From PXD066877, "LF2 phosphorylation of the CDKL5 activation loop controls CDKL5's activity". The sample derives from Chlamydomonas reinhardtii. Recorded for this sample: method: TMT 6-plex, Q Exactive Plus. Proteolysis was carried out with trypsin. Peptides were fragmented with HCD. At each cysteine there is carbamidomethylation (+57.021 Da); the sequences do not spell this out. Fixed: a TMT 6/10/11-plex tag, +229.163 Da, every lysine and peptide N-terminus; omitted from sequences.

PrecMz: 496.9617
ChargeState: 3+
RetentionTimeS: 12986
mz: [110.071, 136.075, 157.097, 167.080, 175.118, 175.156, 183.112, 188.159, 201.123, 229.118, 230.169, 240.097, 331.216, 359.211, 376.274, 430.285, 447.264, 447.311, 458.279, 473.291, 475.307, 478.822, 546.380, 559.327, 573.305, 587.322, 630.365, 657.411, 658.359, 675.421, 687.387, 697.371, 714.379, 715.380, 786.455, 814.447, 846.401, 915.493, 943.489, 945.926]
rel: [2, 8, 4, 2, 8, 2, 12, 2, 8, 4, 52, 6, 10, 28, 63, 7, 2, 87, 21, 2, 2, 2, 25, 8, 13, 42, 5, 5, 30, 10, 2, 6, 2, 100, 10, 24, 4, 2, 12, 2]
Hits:
  EVEAGVEVAK (99%)
Calculated mass: 1487.8601 Da; Error: +2.1 ppm; Matched intensity: 89%; From protein: NACHT domain-containing protein (CHLRE_17g723450v5, A0A2K3CQG1); Location: 1212-1221; Organism: Chlamydomonas reinhardtii; Stretches of unproven order: none
Ion assignments:
  157.097 int(GV)
  201.123 int(VE-CO)
  229.118 int(VE)
  230.169 whole tag
  331.216 a(1)+
  359.211 b(1)+
  376.274 y(1)+
  430.285 a(2)+
  447.311 y(2)+
  458.279 b(2)+
  546.380 y(3)+
  559.327 a(3)+
  587.322 b(3)+
  630.365 a(4)+
  657.411 y(4)-H2O+
  658.359 b(4)+
  675.421 y(4)+
  687.387 a(5)+
  697.371 b(5)-H2O+
  715.380 b(5)+
  786.455 a(6)+
  814.447 b(6)+
  915.493 a(7)+
  943.489 b(7)+